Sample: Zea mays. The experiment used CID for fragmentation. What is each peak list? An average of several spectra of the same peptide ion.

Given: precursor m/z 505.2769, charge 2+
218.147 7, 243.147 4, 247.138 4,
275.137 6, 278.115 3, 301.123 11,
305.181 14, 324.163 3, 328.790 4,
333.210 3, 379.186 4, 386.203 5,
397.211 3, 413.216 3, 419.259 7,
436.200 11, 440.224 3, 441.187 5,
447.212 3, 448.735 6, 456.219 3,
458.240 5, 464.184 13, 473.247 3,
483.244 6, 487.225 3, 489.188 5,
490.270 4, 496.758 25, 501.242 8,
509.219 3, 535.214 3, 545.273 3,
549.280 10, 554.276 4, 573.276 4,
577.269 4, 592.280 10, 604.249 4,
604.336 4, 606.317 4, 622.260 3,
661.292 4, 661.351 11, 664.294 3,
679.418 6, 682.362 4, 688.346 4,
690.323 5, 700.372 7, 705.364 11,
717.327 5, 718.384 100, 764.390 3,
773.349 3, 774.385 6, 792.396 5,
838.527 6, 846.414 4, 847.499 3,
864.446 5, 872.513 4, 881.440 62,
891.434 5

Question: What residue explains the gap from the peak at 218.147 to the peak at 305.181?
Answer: The residue matching the gap of 87.034 is serine (S), residue mass 87.032.

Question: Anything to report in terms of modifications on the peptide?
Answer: None to report.

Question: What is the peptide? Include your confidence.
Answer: KYGGWLSAK (confidence 0.99)

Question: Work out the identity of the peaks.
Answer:
218.147	y2
305.181	y3
604.336	y5
661.351	y6
718.384	y7
881.440	y8
592.280	b5
705.364	b6
792.396	b7
700.372	y7-H2O
275.137	b2-NH3
688.346	b6-NH3
774.385	b7-H2O
846.414	b8-NH3
764.390	a7
496.758	prec-NH3++
278.115	int. YGG
301.123	int. GGW
458.240	int. WLSA
464.184	int. YGGW

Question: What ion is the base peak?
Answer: m/z 718.384 is labelled y7, which refers to the last 7 residues (GGWLSAK), charge 1+.